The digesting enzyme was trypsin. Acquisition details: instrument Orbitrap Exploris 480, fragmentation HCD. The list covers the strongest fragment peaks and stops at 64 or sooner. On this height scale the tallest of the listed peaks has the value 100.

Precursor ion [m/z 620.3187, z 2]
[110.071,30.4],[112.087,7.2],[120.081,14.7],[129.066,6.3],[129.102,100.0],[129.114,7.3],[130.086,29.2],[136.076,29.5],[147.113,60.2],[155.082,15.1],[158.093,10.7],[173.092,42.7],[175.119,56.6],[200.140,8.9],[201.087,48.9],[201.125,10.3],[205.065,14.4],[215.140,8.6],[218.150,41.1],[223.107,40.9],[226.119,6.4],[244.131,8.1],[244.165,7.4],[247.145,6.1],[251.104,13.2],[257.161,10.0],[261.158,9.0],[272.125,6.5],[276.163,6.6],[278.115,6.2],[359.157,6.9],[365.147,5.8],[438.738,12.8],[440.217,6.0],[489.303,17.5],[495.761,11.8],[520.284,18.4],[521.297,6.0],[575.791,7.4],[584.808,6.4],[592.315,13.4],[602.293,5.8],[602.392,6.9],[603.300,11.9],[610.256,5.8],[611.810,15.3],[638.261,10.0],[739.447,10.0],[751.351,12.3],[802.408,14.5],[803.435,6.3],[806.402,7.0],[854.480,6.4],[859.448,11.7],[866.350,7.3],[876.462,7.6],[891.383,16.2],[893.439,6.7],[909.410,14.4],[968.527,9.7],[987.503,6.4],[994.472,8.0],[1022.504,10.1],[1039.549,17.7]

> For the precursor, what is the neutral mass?
By the relation M = (m/z − 1.00728) × 2, M is 1238.623 Da.

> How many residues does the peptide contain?
Peptide length = 12 residues.

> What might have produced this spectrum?
AEANDHLGTIAK (almost certain)

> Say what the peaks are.
110.071: immonium H
129.102: y1-H2O+
130.086: y1-NH3+
147.113: y1+
173.092: a2+
200.140: y2-H2O+
201.087: b2+
201.125: y2-NH3+
215.140: int. TI
218.150: y2+
244.131: a3+
272.125: b3+
489.303: y5+
520.284: y10++
575.791: y11-H2O++
584.808: y11++
602.392: y6+
611.810: precursor-NH3++
638.261: b6+
739.447: y7+
751.351: b7+
854.480: y8+
891.383: b9-H2O+
909.410: b9+
968.527: y9+
1022.504: b10+
1039.549: y10+

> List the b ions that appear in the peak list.
b2, b3, b6, b7, b9 and b10.